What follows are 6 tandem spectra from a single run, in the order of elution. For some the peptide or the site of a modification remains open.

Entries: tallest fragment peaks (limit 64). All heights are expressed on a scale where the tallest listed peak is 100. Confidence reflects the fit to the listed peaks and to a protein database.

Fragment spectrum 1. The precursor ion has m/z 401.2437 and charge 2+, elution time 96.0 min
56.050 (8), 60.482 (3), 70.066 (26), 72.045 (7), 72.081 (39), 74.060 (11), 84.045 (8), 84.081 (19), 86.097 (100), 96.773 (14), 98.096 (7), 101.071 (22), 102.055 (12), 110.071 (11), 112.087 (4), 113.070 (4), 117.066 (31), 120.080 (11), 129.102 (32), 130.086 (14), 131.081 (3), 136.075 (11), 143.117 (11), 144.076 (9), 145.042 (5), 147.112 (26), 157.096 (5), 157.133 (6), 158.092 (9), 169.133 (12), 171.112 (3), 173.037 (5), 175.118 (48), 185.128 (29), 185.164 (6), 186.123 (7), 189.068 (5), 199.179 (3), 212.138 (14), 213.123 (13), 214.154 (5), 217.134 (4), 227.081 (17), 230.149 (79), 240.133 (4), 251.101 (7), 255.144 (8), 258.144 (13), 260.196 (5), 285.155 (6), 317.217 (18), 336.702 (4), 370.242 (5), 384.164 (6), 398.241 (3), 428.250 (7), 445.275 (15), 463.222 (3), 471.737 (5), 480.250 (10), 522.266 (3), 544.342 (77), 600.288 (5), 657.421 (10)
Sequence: [Carbamidomethyl]-SLVQGLK (very likely, 85%); or something else (long shot, 15%)
Formula: C35H64N10O11
Peak assignments: imm. V = 72.081, imm. Q-NH3 = 84.045, imm. K-NH3 = 84.081, imm. L/I = 86.097, imm. Q = 101.071, a1 = 117.066, y1-H2O = 129.102, y1-NH3 = 130.086, internal-GL-CO = 143.117, y1 = 147.112, internal-GL = 171.112, a2 = 230.149, b2-H2O = 240.133, b2 = 258.144, y2 = 260.196, internal-VQG = 285.155, y3 = 317.217, y4-NH3 = 428.250, y4 = 445.275, y5 = 544.342, y6 = 657.421

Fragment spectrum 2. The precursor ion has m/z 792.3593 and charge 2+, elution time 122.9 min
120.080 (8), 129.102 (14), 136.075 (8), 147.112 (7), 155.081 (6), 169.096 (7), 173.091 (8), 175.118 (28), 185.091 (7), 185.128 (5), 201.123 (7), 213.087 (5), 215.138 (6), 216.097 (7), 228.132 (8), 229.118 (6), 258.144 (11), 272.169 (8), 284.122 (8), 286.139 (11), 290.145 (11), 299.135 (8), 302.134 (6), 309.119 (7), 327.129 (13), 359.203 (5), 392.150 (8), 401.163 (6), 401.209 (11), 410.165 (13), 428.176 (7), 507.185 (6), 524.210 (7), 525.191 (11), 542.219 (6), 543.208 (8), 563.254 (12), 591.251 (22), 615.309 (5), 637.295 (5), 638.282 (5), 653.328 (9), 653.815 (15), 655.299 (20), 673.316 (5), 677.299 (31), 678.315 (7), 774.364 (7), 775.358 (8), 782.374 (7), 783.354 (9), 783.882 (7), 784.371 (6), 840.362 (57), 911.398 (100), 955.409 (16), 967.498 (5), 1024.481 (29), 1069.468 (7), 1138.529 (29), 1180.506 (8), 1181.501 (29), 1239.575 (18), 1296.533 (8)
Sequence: EGGTTNLSFNC[Carbamidomethyl]LDR (near certain, 99%)
Formula: C64H102N20O25S; Peptide ends: one end was not made by the enzyme
Peak assignments: imm. F = 120.080, y1 = 175.118, internal-LS = 201.123, a3 = 216.097, internal-NL = 228.132, internal-LD = 229.118, y2 = 290.145, b4-H2O = 327.129, b5-H2O = 428.176, b6-H2O = 542.219, b6-NH3 = 543.208, y4 = 563.254, b7-H2O = 655.299, b7 = 673.316, y5 = 677.299, precursor-H2O 2+ = 783.354, y7 = 911.398, y8 = 1024.481, y9 = 1138.529, y10 = 1239.575

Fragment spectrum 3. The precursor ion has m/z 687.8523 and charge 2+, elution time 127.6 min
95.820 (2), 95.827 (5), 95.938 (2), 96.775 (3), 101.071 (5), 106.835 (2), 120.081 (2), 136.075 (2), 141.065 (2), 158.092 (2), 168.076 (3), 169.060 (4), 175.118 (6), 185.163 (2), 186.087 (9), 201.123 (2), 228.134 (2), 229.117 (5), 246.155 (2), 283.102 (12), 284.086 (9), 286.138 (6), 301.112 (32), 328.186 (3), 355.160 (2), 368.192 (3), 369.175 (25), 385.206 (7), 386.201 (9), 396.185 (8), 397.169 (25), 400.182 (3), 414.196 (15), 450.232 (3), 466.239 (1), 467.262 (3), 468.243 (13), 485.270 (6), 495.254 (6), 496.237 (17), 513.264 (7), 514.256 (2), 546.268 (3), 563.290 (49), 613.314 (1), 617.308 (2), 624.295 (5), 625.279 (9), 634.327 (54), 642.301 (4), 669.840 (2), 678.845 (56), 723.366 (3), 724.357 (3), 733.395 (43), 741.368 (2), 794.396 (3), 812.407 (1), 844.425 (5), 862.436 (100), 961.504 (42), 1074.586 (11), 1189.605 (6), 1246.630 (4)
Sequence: not identified

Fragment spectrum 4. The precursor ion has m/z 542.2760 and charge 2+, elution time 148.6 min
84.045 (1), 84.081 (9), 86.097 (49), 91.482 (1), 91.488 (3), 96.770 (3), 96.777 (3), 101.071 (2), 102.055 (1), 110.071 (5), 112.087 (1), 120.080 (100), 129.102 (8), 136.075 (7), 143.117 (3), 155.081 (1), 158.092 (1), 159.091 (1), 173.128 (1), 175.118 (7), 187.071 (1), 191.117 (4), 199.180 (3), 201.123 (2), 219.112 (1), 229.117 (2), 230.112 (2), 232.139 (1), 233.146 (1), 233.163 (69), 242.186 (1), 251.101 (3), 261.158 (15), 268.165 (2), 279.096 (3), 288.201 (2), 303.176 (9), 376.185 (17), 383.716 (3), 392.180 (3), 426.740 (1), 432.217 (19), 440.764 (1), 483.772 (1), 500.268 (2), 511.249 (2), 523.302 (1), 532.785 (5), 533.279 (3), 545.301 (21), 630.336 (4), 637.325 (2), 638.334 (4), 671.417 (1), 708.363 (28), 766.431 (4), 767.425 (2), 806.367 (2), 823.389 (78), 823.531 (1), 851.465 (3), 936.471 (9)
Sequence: no confident match

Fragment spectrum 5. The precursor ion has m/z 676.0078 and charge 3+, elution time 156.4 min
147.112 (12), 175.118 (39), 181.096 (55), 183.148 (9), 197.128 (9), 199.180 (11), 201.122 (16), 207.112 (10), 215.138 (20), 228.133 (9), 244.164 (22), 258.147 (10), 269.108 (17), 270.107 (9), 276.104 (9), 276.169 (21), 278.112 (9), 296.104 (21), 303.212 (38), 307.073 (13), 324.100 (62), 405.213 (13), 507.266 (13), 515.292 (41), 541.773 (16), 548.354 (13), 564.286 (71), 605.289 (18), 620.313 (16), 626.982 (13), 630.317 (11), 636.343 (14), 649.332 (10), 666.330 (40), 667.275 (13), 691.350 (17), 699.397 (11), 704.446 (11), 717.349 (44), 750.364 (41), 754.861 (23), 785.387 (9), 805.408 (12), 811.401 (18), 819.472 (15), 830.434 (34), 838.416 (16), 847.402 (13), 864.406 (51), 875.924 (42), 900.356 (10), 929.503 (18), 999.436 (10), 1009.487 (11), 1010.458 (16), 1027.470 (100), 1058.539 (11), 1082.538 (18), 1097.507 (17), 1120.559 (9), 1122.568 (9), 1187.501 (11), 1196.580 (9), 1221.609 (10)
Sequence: no reliable match

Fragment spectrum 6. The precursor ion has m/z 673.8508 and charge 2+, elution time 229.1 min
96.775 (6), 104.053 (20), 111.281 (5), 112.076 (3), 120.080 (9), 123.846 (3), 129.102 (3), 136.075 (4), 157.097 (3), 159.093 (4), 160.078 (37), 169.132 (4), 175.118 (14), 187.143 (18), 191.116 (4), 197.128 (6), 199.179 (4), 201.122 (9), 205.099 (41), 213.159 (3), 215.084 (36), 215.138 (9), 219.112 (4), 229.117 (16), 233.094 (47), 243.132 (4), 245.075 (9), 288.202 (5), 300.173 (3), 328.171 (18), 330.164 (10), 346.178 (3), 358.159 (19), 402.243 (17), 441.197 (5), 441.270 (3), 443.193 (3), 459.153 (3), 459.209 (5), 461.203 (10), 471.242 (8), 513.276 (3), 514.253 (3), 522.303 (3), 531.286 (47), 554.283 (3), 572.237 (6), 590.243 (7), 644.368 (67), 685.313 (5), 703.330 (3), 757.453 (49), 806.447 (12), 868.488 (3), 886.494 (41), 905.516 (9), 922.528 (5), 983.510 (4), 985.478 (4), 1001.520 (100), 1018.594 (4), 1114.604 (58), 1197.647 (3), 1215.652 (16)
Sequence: no peptide assigned

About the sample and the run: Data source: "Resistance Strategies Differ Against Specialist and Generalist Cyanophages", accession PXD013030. Protein cleavage by trypsin. The measurements used Q Exactive as the mass spectrometer and HCD for fragmentation.